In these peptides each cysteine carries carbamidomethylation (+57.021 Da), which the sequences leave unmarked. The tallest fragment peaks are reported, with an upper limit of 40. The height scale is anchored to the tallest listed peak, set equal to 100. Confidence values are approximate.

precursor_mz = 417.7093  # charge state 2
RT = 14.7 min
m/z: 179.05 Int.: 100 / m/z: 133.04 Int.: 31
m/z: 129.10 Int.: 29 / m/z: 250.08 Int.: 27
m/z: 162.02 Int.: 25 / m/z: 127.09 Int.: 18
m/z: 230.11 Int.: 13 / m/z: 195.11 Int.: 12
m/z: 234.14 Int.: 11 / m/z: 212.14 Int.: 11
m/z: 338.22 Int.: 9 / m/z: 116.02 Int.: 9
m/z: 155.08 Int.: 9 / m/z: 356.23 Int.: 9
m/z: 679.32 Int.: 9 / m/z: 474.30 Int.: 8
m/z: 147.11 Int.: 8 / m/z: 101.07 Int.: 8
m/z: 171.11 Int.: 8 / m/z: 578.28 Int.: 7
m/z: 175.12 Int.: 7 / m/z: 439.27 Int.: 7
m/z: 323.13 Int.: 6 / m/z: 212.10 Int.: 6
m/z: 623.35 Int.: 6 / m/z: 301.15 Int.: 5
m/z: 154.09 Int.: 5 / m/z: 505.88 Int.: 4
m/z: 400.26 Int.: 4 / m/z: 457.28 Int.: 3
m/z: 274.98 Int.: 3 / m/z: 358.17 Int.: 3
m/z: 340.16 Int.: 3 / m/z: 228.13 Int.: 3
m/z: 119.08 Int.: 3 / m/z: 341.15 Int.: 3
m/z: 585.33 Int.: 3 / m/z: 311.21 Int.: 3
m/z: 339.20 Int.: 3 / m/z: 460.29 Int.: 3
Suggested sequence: KVQTQAC
Probability: 98%
Competing matches: none found
Formula: C33H59N11O12S | Matched intensity: 48% | Bonds covered: 4 of 6 | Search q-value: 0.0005 | From protein: Complement component C8 alpha chain (C8A, P07357) | Location: 578-584 | Taxon: Homo sapiens | Measured neutral mass: 833.404 Da
Annotation:
y1+ 179.05
immonium C(cam) 133.04
y2+ 250.08
b3-H2O+ 338.22
b3+ 356.23
immonium Q 101.07
b4-H2O+ 439.27
internal TQA 301.15
b4+ 457.28
internal QTQ 358.17
internal QTQ-H2O 340.16
b5+ 585.33
b3-NH3+ 339.20

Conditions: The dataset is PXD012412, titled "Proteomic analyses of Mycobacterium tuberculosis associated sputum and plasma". The study's record names Mycobacterium tuberculosis and Homo sapiens. Experimental condition: material: blood plasma; extract: FASP tryptic digest. Enzymatic digestion was performed using trypsin. Recorded with HCD fragmentation (instrument: Q Exactive).